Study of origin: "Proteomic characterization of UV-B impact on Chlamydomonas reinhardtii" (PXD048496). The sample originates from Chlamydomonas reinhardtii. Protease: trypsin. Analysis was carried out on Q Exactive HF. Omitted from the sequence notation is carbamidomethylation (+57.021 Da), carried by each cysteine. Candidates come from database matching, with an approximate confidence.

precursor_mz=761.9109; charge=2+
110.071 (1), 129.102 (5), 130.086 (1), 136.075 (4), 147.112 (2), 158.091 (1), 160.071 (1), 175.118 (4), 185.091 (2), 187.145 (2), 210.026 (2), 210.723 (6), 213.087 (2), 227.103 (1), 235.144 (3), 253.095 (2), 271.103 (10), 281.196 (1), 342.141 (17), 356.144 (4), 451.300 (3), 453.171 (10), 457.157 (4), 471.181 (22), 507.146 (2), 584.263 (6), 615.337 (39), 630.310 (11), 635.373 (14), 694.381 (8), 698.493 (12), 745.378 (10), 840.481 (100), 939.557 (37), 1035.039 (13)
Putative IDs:
- [+27.9949]-NQAEIVPKPEEIK - highly likely
Mods: formylation on the N-terminus; Chemical formula: C67H111N17O23; From protein: 40S ribosomal protein S8 (CHLRE_06g272800v5, A8HVQ1); Protein positions: 126-138; Protein's organism: Chlamydomonas reinhardtii; Neutral mass: 1521.807 Da; Residues the ladder does not order: N1-Q2, P7-K8, P9-I12
Matched peaks:
129.102	y1-H2O
130.086	y1-NH3
147.112	y1
227.103	internal PE
253.095	b2-H2O
271.103	b2
342.141	b3
356.144	internal PEE
453.171	b4-H2O
471.181	b4
584.263	b5
615.337	y5
840.481	y7
939.557	y8